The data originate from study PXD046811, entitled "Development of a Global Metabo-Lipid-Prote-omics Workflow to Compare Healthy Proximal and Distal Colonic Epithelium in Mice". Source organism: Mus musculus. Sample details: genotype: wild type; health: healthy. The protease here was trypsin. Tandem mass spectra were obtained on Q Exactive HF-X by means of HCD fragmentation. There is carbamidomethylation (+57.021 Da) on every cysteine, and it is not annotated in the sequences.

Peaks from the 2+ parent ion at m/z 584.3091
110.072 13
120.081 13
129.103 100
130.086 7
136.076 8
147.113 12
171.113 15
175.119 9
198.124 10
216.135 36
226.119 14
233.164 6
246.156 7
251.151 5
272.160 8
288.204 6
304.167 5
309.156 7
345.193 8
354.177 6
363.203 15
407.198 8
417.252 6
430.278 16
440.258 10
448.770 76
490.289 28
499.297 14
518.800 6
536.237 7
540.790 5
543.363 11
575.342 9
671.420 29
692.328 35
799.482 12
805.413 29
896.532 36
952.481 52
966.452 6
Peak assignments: 129.103 y1-18 | 952.481 y8 | 216.135 b2 | 692.328 y6 | 805.413 y7 | 363.203 b3 | 120.081 F immonium | 147.113 y1 | 198.124 b2-18 | 345.193 b3-18 | 407.198 y3 | 536.237 y4 | 130.086 y1-17 | 309.156 y5-18^2+ | 417.252 internal-FLGV | 540.790 y9^2+
Peptide matches:
  SKFLGVEMEK 0.99
Precursor mass error: +2.7 ppm
Explained intensity: 50%